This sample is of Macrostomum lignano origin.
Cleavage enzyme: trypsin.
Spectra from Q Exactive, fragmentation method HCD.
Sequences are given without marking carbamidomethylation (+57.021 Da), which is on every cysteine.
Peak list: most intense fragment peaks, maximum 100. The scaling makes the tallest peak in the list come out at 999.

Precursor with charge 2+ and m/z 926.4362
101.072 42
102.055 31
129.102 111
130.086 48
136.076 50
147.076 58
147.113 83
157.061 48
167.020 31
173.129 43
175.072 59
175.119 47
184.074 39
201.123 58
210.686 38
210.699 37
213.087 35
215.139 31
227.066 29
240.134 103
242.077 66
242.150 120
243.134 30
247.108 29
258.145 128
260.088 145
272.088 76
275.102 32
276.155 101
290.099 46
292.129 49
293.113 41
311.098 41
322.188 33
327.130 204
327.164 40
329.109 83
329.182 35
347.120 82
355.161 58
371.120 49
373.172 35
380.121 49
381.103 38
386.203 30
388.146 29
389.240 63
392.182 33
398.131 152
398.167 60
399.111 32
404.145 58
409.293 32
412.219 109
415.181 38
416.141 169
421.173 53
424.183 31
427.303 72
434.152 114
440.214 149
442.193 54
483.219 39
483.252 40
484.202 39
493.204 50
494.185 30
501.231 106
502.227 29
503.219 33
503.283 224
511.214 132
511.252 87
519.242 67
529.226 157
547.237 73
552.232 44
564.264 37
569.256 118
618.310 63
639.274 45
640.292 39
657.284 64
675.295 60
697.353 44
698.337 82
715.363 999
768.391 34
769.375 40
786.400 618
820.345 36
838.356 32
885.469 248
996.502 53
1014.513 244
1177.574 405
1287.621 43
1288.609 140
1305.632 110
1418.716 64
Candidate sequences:
  SSDGSLQYEVAPDNIEK (0.99)
Mods: none; Monoisotopic mass: 1850.8534 Da; Precursor mass error: +2.4 ppm; Cleavages seen: 15 of 16; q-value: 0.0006; Residues whose order the peaks leave open: none
Identified fragments: 101.072 is imm(Q) | 102.055 is imm(E) | 129.102 is y1-H2O | 130.086 is y1-NH3 | 136.076 is imm(Y) | 147.076 is a2 | 147.113 is y1 | 157.061 is b2-H2O | 173.129 is internal SL-CO | 175.072 is b2 | 201.123 is internal SL | 213.087 is internal PD | 215.139 is internal IE-CO | 242.077 is internal SDG-H2O | 242.150 is internal LQ | 243.134 is internal IE | 258.145 is y2-H2O | 260.088 is internal SDG | 272.088 is b3-H2O | 275.102 is internal YE-H2O | 276.155 is y2 | 290.099 is b3 | 292.129 is internal QY | 293.113 is internal YE | 327.130 is internal PDN | 329.109 is b4-H2O | 329.182 is internal SLQ | 347.120 is b4 | 373.172 is internal DGSL | 386.203 is internal GSLQ | 389.240 is y3 | 392.182 is internal YEV | 398.167 is internal APDN | 416.141 is b5-H2O | 421.173 is internal QYE | 434.152 is b5 | 440.214 is internal PDNI | 503.283 is y4 | 519.242 is a6 | 529.226 is b6-H2O | 547.237 is b6 | 569.256 is internal PDNIE | 618.310 is y5 | 657.284 is b7-H2O | 675.295 is b7 | 697.353 is y6-H2O | 698.337 is y6-NH3 | 715.363 is y6 | 768.391 is y7-H2O | 769.375 is y7-NH3 | 786.400 is y7 | 820.345 is b8-H2O | 838.356 is b8 | 885.469 is y8 | 996.502 is y9-H2O | 1014.513 is y9 | 1177.574 is y10 | 1287.621 is y11-H2O | 1288.609 is y11-NH3 | 1305.632 is y11 | 1418.716 is y12